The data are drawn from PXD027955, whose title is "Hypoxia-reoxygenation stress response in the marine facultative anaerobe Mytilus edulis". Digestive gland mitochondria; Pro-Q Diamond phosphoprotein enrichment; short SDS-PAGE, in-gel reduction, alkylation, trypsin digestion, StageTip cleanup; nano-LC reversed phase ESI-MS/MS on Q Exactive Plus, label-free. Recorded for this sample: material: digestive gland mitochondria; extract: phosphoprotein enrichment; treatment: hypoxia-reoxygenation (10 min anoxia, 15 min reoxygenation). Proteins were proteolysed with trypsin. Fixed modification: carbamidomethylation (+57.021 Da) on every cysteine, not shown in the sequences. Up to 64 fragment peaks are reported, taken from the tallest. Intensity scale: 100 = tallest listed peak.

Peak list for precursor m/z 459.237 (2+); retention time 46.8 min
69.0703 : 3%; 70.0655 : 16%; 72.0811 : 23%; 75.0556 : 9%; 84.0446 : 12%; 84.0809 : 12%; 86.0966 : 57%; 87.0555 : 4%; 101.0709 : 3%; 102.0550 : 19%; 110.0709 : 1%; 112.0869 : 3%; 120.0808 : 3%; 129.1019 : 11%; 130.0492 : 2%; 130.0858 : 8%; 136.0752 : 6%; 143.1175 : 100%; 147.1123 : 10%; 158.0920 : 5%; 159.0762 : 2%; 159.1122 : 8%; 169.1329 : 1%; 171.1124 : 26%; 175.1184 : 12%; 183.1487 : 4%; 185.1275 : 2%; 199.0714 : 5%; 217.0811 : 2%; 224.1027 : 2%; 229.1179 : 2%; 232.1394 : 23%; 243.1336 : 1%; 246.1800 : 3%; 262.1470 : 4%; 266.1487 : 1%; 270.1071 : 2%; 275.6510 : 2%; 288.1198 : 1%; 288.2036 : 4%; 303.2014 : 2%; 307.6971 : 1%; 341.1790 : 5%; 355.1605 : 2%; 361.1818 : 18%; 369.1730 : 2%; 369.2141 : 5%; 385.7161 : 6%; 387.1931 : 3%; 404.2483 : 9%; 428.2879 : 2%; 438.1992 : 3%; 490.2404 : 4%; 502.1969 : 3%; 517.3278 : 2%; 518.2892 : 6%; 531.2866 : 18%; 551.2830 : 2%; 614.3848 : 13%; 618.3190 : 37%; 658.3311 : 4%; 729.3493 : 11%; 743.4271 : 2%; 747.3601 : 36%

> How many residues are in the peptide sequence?
It contains 9 residues.

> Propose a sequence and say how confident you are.
1. GIESAVEGR | very strong, 99%

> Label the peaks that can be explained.
72.08 -> immonium V; 84.04 -> immonium E-H2O; 86.10 -> immonium L/I; 102.06 -> immonium E; 112.09 -> immonium R-NH3; 143.12 -> a2; 158.09 -> y1-NH3; 159.08 -> internal SA; 171.11 -> b2; 175.12 -> y1; 199.07 -> internal ES-H2O; 217.08 -> internal ES; 229.12 -> internal VE; 232.14 -> y2; 243.13 -> internal IE; 266.15 -> y5^2; 270.11 -> internal ESA-H2O; 288.12 -> internal ESA; 361.18 -> y3; 369.17 -> b4-H2O; 531.29 -> y5; 618.32 -> y6; 729.35 -> y7-H2O; 747.36 -> y7

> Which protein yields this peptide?
MICOS complex subunit MIC60 (MEDL_49631, A0A8S3TUH2), residues 492 to 500.

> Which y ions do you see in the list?
y1, y2, y3, y5, y6 and y7.

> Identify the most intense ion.
The ion at m/z 143.1175 is a2, corresponding to the first 2 residues (GI), charge 1+, minus CO.

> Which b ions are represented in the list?
b2.